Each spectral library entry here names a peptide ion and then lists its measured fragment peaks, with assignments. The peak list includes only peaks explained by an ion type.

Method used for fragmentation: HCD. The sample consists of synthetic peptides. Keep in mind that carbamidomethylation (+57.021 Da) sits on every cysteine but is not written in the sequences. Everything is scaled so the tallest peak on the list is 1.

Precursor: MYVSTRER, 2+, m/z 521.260
104.05;0.096 [M immonium]
112.09;0.064 [R-NH3 immonium]
136.08;0.159 [Y immonium]
158.09;0.018 [y(1)-NH3]
175.12;0.274 [y(1)]
235.14;0.095 [int(YV-CO)]
263.14;0.032 [int(YV)]
267.12;1.000 [a(2)]
286.15;0.020 [y(2)-H2O]
295.11;0.390 [b(2)]
304.16;0.056 [y(2)]
324.68;0.041 [y(5)(2+)]
374.21;0.108 [y(6)(2+)]
394.18;0.038 [b(3)]
443.24;0.018 [y(3)-NH3]
455.74;0.202 [y(7)(2+)]
460.26;0.018 [y(3)]
474.23;0.027 [int(STRE)]
512.26;0.114 [p-H2O(2+)]
544.28;0.062 [y(4)-NH3]
561.31;0.028 [y(4)]
630.34;0.034 [y(5)-H2O]
631.32;0.405 [y(5)-NH3]
648.34;0.159 [y(5)]
710.36;0.017 [a(6)]
729.40;0.033 [y(6)-H2O]
730.38;0.424 [y(6)-NH3]
738.36;0.055 [b(6)]
747.41;0.156 [y(6)]
839.41;0.082 [a(7)]
867.41;0.067 [b(7)]
893.45;0.195 [y(7)-NH3]
910.47;0.060 [y(7)]
Reliability: 0.99

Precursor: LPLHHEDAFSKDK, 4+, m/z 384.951
110.07;0.232 [H immonium]
120.08;0.317 [F immonium]
129.10;1.000 [y(1)-H2O]
130.09;0.193 [y(1)-NH3]
147.11;0.359 [y(1)]
183.15;0.296 [a(2)]
211.14;0.083 [b(2)]
356.68;0.227 [y(12)(4+)]
356.93;0.155 [y(12)(4+) iso1]
405.19;0.088 [y(10)(3+)]
442.89;0.087 [y(11)(3+)]
475.24;0.560 [y(12)(3+)]
477.27;0.180 [y(4)]
538.75;0.133 [y(9)(2+)]
607.28;0.186 [y(10)(2+)]
663.82;0.070 [y(11)(2+)]
695.37;0.089 [y(6)]
810.40;0.084 [y(7)]
939.44;0.072 [y(8)]
Reliability: 0.99

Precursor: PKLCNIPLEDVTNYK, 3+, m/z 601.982
129.10;0.621 [y(1)-H2O]
130.09;0.142 [y(1)-NH3]
136.08;0.179 [Y immonium]
147.11;0.277 [y(1)]
340.19;0.126 [int(PLE)]
355.19;0.202 [b(6)-NH3(2+)]
363.70;0.170 [b(6)(2+)]
412.23;0.317 [b(7)(2+)]
525.27;0.285 [y(4)]
539.78;1.000 [y(9)(2+)]
590.81;0.147 [b(10)(2+)]
595.31;0.148 [b(5)-H2O]
596.28;0.138 [b(5)-NH3]
613.31;0.191 [b(5)]
624.34;0.188 [y(5)]
698.41;0.129 [a(6)]
726.40;0.728 [b(6)]
739.36;0.389 [y(6)]
868.40;0.641 [y(7)]
981.49;0.261 [y(8)]
1078.54;0.708 [y(9)]
Reliability: 0.99

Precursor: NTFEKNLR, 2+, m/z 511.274
120.08;0.072 [F immonium]
175.12;0.041 [y(1)]
188.10;0.169 [a(2)]
198.09;0.024 [b(2)-H2O]
216.10;0.184 [b(2)]
221.13;0.014 [int(TF-CO)]
249.12;0.019 [int(TF)]
277.12;0.023 [int(FE)]
288.20;0.032 [y(2)]
330.20;0.012 [y(5)(2+)]
335.17;0.014 [a(3)]
345.16;0.052 [b(3)-H2O]
363.17;0.040 [b(3)]
402.25;0.098 [y(3)]
403.73;0.372 [y(6)(2+)]
445.25;0.064 [y(7)-H2O(2+)]
454.25;0.353 [y(7)(2+)]
492.21;0.033 [b(4)]
502.27;0.570 [p-H2O(2+)]
502.76;1.000 [p-NH3(2+)]
530.34;0.193 [y(4)]
641.37;0.014 [y(5)-H2O]
642.36;0.012 [y(5)-NH3]
659.38;0.281 [y(5)]
788.44;0.010 [y(6)-H2O]
789.43;0.014 [y(6)-NH3]
806.45;0.472 [y(6)]
847.43;0.017 [b(7)]
907.49;0.028 [y(7)]
Reliability: 0.99

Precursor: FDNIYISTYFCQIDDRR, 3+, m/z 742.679
120.08;0.209 [F immonium]
136.08;0.020 [Y immonium]
166.11;0.011 [y(2)(2+)]
175.12;0.023 [y(1)]
200.14;0.058 [int(NI-CO)]
228.13;0.020 [int(NI)]
230.08;0.019 [int(DN)]
235.11;0.062 [a(2)]
249.16;0.015 [int(IY-CO)]
263.10;0.116 [b(2)]
277.15;0.013 [int(IY)]
331.22;0.082 [y(2)]
343.16;0.015 [int(DNI)]
349.15;0.014 [a(3)]
359.13;0.012 [b(3)-H2O]
377.14;0.246 [b(3)]
391.19;0.014 [int(NIY)]
446.25;0.024 [y(3)]
462.23;0.097 [a(4)]
490.23;0.046 [b(4)]
555.26;0.010 [y(8)(2+)]
625.30;0.011 [a(5)]
636.26;0.018 [b(5)-NH3]
636.79;0.017 [y(9)(2+)]
653.29;0.017 [b(5)]
687.31;0.040 [y(10)(2+)]
730.83;0.281 [y(11)(2+)]
737.01;0.015 [p-NH3(3+)]
778.36;0.012 [y(12)-H2O(2+)]
778.87;0.017 [y(12)-H2O(2+) iso1]
787.37;0.384 [y(12)(2+)]
859.90;0.022 [y(13)-H2O(2+)]
860.39;0.029 [y(13)-NH3(2+)]
868.90;1.000 [y(13)(2+)]
925.45;0.129 [y(14)(2+)]
945.42;0.011 [y(7)-NH3]
973.96;0.024 [y(15)-NH3(2+)]
982.47;0.191 [y(15)(2+)]
1031.47;0.017 [y(16)-NH3(2+)]
1039.98;0.100 [y(16)(2+)]
1092.49;0.012 [y(8)-NH3]
Reliability: 0.99

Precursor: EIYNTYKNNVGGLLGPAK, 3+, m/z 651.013
129.10;0.379 [y(1)-H2O]
130.09;0.072 [y(1)-NH3]
136.08;0.654 [Y immonium]
147.11;0.159 [y(1)]
157.10;0.070 [int(VG)]
215.14;0.811 [a(2)]
216.10;0.099 [int(NT)]
225.12;0.070 [b(2)-H2O]
226.12;0.058 [int(GPA)]
228.13;0.060 [int(GGL)]
243.13;0.188 [b(2)]
278.11;0.142 [int(YN)]
292.17;0.069 [int(YK)]
315.20;0.252 [y(3)]
361.15;0.067 [int(YNT-H2O)]
372.22;0.535 [y(4)]
379.16;0.068 [int(YNT)]
485.31;0.201 [y(5)]
584.35;0.091 [y(12)(2+)]
603.28;0.073 [b(5)-H2O]
645.01;0.073 [p-H2O(3+)]
655.42;0.121 [y(7)]
712.44;1.000 [y(8)]
716.41;0.067 [y(14)(2+)]
764.91;0.064 [y(15)-NH3(2+)]
811.51;0.074 [y(9)]
854.95;0.125 [y(16)(2+)]
855.45;0.161 [y(16)(2+) iso1]
925.55;0.076 [y(10)]
1039.60;0.128 [y(11)]
1122.52;0.082 [b(9)-H2O]
Reliability: 0.99